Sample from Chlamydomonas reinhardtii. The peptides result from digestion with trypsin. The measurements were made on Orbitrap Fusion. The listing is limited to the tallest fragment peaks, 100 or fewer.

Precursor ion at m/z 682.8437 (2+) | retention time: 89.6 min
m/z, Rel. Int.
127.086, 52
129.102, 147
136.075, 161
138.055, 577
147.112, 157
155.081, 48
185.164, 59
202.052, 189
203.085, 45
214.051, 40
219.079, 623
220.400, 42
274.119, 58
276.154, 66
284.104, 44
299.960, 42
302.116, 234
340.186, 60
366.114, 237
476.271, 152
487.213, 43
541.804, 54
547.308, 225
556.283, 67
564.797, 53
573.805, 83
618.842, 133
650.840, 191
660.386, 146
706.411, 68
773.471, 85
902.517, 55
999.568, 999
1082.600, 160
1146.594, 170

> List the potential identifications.
#1 AM[Oxidation]M[Oxidation]PELLASIEK (almost certain)

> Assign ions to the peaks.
{"y1": 147.112, "y2": 276.154, "y4": 476.271, "y5": 547.308, "y6": 660.386, "y7": 773.471, "y8": 902.517, "y9": 999.568, "y10": 1146.594, "y10++": 573.805, "b2": 219.079, "b3": 366.114, "y1-H2O": 129.102, "y10-CH4SO": 1082.600, "y10-CH4SO++": 541.804, "y10-H2O++": 564.797, "b2-CH4SO": 155.081, "b3-CH4SO": 302.116, "precursor-CH4SO++": 650.840, "internal-PEL": 340.186}

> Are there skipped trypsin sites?
No missed cleavages.

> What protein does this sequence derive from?
Malate dehydrogenase, mitochondrial (Q42686), residues 354 to 365 (not unique: other genes encoding it, 1).

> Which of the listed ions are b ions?
b2 and b3.